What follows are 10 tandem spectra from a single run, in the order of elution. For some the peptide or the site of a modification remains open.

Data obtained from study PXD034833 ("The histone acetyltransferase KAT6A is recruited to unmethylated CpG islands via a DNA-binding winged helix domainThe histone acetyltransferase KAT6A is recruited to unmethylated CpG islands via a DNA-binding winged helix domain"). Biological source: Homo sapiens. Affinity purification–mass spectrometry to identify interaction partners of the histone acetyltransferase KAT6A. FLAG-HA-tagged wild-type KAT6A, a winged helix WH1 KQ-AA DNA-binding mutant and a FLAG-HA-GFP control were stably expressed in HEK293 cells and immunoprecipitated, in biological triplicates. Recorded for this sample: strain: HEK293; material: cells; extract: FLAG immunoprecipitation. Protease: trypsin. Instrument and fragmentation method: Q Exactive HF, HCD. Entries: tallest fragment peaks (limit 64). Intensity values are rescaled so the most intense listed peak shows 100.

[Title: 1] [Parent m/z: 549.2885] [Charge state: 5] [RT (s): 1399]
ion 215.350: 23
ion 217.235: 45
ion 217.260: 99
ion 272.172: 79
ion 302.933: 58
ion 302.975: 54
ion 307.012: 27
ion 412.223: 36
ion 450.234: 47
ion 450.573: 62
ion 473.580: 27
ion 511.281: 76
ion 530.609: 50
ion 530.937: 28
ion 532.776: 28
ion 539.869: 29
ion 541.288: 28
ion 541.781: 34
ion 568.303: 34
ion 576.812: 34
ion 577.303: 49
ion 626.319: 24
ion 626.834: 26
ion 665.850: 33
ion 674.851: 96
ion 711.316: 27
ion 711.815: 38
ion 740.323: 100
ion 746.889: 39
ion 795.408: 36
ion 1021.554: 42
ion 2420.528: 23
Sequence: KNQKPSQVNGAPGSPTEPAGQKQHQK with an M+1 precursor [80%]; or KNQKPSQVN[Deamidated]GAPGSPTEPAGQKQHQK [5%]
The extra dalton could be deamidation or an isotope peak.
Source protein: Myb-binding protein 1A (MYBBP1A, Q9BQG0); Position in protein: 1254-1279; Protein's organism: Homo sapiens; Precursor neutral mass: 2741.406 Da (M+1 peak)
Ions assigned (first sequence):
y(12)++: 674.851
y(9)++: 511.281
y(12)+++ isotope: 450.573
y(15)+++: 530.609
y(12)+++: 450.234
y(9): 1021.554
y(14)++: 746.889
y(15)++: 795.408
y(3): 412.223
b(11)-NH3++: 568.303
b(11)++: 576.812
y(12)-H2O++: 665.850
b(10)-NH3++: 532.776
b(10)++: 541.288
y(11)++: 626.319

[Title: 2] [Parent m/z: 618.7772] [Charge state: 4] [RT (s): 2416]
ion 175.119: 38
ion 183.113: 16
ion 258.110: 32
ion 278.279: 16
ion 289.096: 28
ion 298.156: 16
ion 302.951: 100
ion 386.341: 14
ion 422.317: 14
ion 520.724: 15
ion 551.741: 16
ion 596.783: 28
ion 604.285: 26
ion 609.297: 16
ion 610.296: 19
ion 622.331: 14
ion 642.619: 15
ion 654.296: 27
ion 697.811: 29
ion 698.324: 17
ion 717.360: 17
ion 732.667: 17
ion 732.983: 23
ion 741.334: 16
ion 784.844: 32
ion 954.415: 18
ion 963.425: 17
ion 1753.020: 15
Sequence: SSTPSSPTGTSSSDSGGHHIGWGER with an M+1 precursor [90%]
Modified residues: none; Molecular formula: C100H151N33O41; Explained intensity: 43%; Source protein: Phosphorylase b kinase regulatory subunit alpha, liver isoform (PHKA2, P46019); Position in protein: 1039-1063; Protein's organism: Homo sapiens; Precursor neutral mass: 2471.080 Da (M+1 peak); Stretches of unproven order: S1-T3, P4-T10, S15-H19, G21-E24
Ions assigned:
y(1): 175.119
y(15)++: 784.844
b(3)-H2O: 258.110
y(13)++: 697.811
y(11)++: 596.783
y(12)++: 654.296
y(5): 604.285
y(19)-NH3++: 954.415
y(22)+++: 732.667
y(6): 717.360
y(14)++: 741.334

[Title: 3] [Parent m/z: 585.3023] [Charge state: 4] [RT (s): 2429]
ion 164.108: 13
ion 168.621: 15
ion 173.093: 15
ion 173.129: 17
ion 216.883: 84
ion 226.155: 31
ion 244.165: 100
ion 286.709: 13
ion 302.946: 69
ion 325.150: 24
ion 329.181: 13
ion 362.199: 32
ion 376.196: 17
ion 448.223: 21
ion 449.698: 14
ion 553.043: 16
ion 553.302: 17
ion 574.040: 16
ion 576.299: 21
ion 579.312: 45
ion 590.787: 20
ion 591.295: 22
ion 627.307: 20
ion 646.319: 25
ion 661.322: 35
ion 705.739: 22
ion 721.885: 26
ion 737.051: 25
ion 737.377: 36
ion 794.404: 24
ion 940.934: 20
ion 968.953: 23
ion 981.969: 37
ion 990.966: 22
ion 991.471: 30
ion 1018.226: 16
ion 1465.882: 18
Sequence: GATERVHGSLGDTPRSEETLPK with an M+1 precursor [90%]
Modified residues: none; Molecular formula: C97H161N31O36; Explained intensity: 39%; Source protein: Histone-lysine N-methyltransferase EHMT2 (EHMT2, Q96KQ7); Position in protein: 32-53; Protein's organism: Homo sapiens; Precursor neutral mass: 2337.180 Da (M+1 peak); Stretches of unproven order: G1-A2, T3-H7, G8-S9, L10-D12, T13-E18, P21-K22
Ions assigned:
y(2): 244.165
y(10)++: 579.312
b(19)-H2O++: 981.969
y(2)-H2O: 226.155
b(19)++ isotope: 991.471
y(13)++: 721.885
y(20)+++: 737.051
b(19)++: 990.966
b(9)++: 448.223
b(18)+++: 627.307
b(12)++: 590.787
b(7)++: 376.196

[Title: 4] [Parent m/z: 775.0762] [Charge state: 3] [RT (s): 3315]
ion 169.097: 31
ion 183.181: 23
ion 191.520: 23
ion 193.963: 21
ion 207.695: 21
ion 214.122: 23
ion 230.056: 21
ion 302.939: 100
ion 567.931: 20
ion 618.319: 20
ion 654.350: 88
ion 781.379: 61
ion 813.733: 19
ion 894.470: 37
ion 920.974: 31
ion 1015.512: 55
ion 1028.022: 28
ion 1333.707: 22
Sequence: APVSQAAKFDPSTKIYEISNR with an M+1 precursor [90%]
Modified residues: none; Molecular formula: C103H164N28O33; Explained intensity: 50%; Source protein: Exosome complex component 10 (EXOSC10, Q01780); Position in protein: 703-723; Protein's organism: Homo sapiens; Precursor neutral mass: 2322.207 Da (M+1 peak); Stretches of unproven order: A1-P2, S4-D10, P11-K14, E17-R21
Ions assigned:
y(11)++: 654.350
y(6): 781.379
b(10): 1015.512
y(7): 894.470
b(2): 169.097
y(18)++: 1028.022
y(5): 618.319

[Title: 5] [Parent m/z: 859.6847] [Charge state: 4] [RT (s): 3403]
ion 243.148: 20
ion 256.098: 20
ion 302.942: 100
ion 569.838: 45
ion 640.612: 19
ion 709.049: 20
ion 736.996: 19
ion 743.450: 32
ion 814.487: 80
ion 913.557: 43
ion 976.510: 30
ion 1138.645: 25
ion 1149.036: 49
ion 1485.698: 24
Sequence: STEFSGSKTSLDSGVPHYSVTEPQVAVNKINR with an M+1 precursor [60%]; or something else [40%]
Precursor neutral mass: 3434.710 Da (M+1 peak)
Ions assigned:
y(7): 814.487
b(22)++: 1149.036
y(10)++: 569.838
y(8): 913.557
y(6): 743.450

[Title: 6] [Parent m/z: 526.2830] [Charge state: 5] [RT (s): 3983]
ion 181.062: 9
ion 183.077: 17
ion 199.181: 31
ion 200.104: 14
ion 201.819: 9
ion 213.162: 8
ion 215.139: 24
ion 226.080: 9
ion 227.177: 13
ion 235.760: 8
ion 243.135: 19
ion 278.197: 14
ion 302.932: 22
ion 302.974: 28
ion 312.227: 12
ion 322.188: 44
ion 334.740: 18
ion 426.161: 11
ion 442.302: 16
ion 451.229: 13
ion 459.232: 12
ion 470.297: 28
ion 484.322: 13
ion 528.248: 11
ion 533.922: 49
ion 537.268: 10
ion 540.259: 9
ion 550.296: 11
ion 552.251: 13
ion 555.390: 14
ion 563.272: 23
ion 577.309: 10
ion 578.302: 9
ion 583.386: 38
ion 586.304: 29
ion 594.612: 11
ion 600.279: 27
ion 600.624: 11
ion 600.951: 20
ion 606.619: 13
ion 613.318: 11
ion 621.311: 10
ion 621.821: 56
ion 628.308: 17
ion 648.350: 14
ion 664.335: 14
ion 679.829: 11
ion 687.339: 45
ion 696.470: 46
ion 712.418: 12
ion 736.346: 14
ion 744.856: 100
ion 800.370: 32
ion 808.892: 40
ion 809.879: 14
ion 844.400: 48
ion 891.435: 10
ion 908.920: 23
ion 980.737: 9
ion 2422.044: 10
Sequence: IIKEVLLEAQDMAVRDHNVEFR with an M+2 precursor [99%]
Modified residues: none; Molecular formula: C115H189N33O35S; Explained intensity: 62%; Source protein: Large ribosomal subunit protein uL22m (MRPL22, Q9NWU5); Position in protein: 110-131; Protein's organism: Homo sapiens; Precursor neutral mass: 2626.379 Da (M+2 peak); Stretches of unproven order: K3-E4, V14-H17, F21-R22
Ions assigned:
y(12)++: 744.856
y(10)++: 621.821
y(14)++: 844.400
b(6): 696.470
y(11)++: 687.339
y(2): 322.188
y(13)++: 808.892
b(5): 583.386
y(13)-NH3++: 800.370
a(2): 199.181
y(9)++: 586.304
int. IKEV: 470.297
int. LE-CO: 215.139
y(14)+++: 563.272
y(15)++: 908.920
int. LE: 243.135
y(5): 664.335
a(5): 555.390
y(12)-NH3++: 736.346
int. AQ: 200.104
b(2): 227.177
y(3): 451.229
b(4): 484.322
y(8)-NH3++: 528.248
y(10)-NH3++: 613.318
y(4): 550.296
int. VL: 213.162

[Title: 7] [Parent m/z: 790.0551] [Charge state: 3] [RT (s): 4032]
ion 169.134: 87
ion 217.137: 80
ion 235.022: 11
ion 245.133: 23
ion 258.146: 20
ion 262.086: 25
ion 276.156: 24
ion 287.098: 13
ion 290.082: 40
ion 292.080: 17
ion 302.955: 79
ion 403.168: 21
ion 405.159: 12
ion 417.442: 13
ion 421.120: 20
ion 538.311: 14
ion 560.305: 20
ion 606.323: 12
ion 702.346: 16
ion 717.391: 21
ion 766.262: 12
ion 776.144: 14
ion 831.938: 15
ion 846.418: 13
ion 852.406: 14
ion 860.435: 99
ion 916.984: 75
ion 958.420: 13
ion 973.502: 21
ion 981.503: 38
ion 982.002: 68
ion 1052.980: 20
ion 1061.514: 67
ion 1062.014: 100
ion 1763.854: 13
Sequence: LMC[Carbamidomethyl]ELGNDVINRVYEANVEK with an M+2 precursor [90%]
Modified residues: carbamidomethylation on C3; Molecular formula: C100H164N28O34S2; Explained intensity: 71%; Source protein: Arf-GAP with coiled-coil, ANK repeat and PH domain-containing protein 2 (ACAP2, Q15057); Position in protein: 466-485; Protein's organism: Homo sapiens; Precursor neutral mass: 2367.143 Da (M+2 peak); Stretches of unproven order: L1-M2, N7-D8, V9-V13, Y14-E15, A16-V18, E19-K20
Ions assigned:
y(18)++ isotope: 1062.014
y(15)++: 860.435
a(2): 217.137
y(16)++: 916.984
y(17)++ isotope: 982.002
y(18)++: 1061.514
int. C[Carbamidomethyl]E: 290.082
y(17)++: 981.503
int. C[Carbamidomethyl]E-CO: 262.086
y(2): 276.156
b(2): 245.133
int. C[Carbamidomethyl]EL: 403.168
y(12)++: 717.391
y(5): 560.305
y(2)-H2O: 258.146
int. MC[Carbamidomethyl]E: 421.120
int. MC[Carbamidomethyl]: 292.080
y(14)++: 831.938
y(7): 852.406
int. GND: 287.098
b(3): 405.159

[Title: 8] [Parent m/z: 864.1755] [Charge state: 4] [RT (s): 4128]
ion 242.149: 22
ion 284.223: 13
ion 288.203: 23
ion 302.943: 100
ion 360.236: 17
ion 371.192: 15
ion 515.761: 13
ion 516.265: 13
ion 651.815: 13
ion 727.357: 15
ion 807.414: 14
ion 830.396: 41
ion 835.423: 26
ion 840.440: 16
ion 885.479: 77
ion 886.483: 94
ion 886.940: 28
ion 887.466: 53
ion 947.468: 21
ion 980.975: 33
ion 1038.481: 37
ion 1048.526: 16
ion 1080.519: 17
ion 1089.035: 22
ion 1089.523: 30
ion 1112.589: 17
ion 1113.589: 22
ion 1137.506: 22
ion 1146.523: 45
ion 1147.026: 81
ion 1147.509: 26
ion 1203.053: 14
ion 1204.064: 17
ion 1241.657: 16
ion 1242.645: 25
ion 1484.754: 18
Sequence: LSVKDFEQTLDTDSTLEDLSGHSVSVSSDKGR with an M+1 precursor [90%]
Modified residues: none; Molecular formula: C144H234N40O58; Explained intensity: 43%; Source protein: Centrosome-associated protein 350 (CEP350, Q5VT06); Position in protein: 1218-1249; Protein's organism: Homo sapiens; Precursor neutral mass: 3452.673 Da (M+1 peak); Stretches of unproven order: L1-Q8, S14-T15, E17-L19, S20-V24, S25-D29, K30-R32
Ions assigned:
y(22)++ isotope: 1147.026
y(22)++: 1146.523
y(16)++: 830.396
y(20)++: 1038.481
y(19)++: 980.975
y(17)++: 886.940
y(8): 835.423
y(21)++: 1089.035
y(22)-H2O++: 1137.506
b(8): 947.468
y(21)-NH3++: 1080.519
y(3): 360.236
b(9): 1048.526
y(23)++: 1203.053
b(9)-NH3++: 516.265
b(9)-H2O++: 515.761
y(13)++: 651.815

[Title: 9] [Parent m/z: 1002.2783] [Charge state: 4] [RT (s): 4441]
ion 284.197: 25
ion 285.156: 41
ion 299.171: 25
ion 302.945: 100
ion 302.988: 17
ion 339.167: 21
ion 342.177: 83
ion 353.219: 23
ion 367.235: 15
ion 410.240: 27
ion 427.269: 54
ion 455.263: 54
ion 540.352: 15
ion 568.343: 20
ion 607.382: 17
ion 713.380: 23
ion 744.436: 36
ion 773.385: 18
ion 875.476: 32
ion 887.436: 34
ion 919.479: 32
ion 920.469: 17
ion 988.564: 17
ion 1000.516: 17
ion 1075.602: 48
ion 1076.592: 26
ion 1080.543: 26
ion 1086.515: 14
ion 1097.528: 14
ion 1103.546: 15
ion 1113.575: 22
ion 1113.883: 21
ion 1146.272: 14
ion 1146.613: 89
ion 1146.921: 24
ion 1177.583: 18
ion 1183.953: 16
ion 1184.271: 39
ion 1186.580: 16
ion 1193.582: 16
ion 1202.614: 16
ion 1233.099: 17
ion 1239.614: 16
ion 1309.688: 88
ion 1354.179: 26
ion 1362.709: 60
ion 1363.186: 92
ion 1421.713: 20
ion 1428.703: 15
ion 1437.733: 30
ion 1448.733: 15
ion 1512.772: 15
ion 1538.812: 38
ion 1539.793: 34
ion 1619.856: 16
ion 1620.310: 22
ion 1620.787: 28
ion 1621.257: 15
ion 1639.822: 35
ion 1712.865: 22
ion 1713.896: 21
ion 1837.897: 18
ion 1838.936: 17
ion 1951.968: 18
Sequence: GVQGIIVVNTEGIPIKSTMDNPTTTQYASLMHSFILK with an M+2 precursor [80%]; or GVQGIIVVN[Deamidated]TEGIPIKSTMDNPTTTQYASLMHSFILK with an M+1 precursor [10%]; or GVQGIIVVNTEGIPIKSTMDN[Deamidated]PTTTQYASLMHSFILK with an M+1 precursor [10%]
The extra dalton could be deamidation or an isotope peak.
Source protein: Dynein light chain roadblock-type 1 (DYNLRB1, Q9NP97); Position in protein: 16-52; Protein's organism: Homo sapiens; Precursor neutral mass: 4005.084 Da (M+2 peak)
Ions assigned (first sequence):
y(10): 1146.613
y(11): 1309.688
b(4): 342.177
y(24)++: 1362.709
a(5): 427.269
b(5): 455.263
y(9): 1075.602
b(3): 285.156
y(13): 1538.812
y(6): 744.436
y(14): 1639.822
y(16)++: 919.479
y(7): 875.476
y(12): 1437.733
y(24)-NH3++: 1354.179
int. QGI: 299.171
int. GII: 284.197
b(6): 568.343
y(17): 1951.968
y(8): 988.564
y(5): 607.382
y(21)++: 1193.582
y(32)+++: 1183.953
a(6): 540.352
y(31)+++: 1146.272

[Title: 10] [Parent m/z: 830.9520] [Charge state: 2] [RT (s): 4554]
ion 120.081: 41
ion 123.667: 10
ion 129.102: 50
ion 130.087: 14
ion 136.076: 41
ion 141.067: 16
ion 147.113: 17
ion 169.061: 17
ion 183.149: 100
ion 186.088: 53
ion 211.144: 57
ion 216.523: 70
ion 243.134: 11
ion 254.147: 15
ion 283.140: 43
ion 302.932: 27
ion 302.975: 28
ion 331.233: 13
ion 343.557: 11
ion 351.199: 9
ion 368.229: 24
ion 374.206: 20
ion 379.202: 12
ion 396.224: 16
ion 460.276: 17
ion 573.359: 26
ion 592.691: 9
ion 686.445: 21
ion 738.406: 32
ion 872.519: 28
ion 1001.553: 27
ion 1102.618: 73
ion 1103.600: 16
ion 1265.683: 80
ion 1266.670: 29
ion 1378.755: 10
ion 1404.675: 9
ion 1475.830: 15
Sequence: ANPLYTEWILEAIK [99%]
Modified residues: none; Molecular formula: C79H121N17O22; Explained intensity: 74%; Source protein: Histone acetyltransferase KAT6A (KAT6A, Q92794); Position in protein: 5-18; Protein's organism: Homo sapiens; Precursor neutral mass: 1659.889 Da; Cleavage: one end was not made by the enzyme; Stretches of unproven order: A1-N2, A12-I13
Ions assigned:
int. PL-CO: 183.149
y(10): 1265.683
y(9): 1102.618
int. PL: 211.144
b(2): 186.088
y(1)-H2O: 129.102
b(3): 283.140
imm. Y: 136.076
y(12)++: 738.406
y(7): 872.519
y(8): 1001.553
y(5): 573.359
a(4): 368.229
y(6): 686.445
int. PLY: 374.206
b(2)-NH3: 169.061
y(4): 460.276
y(1): 147.113
b(4): 396.224
y(12): 1475.830
y(1)-NH3: 130.087
y(3): 331.233
b(4)-NH3: 379.202
int. LE: 243.134
y(11): 1378.755